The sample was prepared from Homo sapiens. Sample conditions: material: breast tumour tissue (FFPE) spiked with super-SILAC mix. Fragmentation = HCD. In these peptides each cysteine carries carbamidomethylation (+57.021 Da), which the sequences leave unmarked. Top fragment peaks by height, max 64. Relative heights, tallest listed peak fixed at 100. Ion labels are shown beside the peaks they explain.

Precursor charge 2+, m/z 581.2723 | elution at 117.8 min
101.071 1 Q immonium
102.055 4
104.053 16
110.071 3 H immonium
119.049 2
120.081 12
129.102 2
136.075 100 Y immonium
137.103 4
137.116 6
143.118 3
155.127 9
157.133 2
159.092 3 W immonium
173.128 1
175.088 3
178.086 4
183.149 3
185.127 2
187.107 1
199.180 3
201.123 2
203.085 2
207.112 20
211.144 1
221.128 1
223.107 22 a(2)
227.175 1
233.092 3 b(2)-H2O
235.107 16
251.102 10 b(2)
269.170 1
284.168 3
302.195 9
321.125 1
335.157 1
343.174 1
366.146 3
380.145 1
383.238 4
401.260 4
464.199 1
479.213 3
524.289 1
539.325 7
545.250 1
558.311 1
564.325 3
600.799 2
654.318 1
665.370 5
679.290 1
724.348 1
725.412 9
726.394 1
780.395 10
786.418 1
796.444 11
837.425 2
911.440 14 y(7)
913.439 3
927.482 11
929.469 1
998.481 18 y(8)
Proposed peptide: YSDAWRVHQ (low)